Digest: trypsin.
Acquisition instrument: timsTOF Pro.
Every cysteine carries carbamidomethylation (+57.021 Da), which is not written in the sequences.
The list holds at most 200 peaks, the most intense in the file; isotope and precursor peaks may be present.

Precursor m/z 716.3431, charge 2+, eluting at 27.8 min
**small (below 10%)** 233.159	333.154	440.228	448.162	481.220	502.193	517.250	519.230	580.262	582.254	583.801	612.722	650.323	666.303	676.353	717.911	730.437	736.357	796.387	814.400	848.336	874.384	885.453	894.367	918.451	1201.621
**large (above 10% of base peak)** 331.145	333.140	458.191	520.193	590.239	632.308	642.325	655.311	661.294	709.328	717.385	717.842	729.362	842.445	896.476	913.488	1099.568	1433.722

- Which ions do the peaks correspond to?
  y4 440.228
internal CTW 448.162
b5 590.239
y6 642.325
y7 729.362
y8 842.445
y9-17 896.476
y9 913.488
y10 1099.568

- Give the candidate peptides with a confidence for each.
  ACTWALSTTAGHR
Est. probability: 99%

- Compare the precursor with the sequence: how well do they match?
  The error is -0.6 ppm, given a calculated m/z of 716.3435.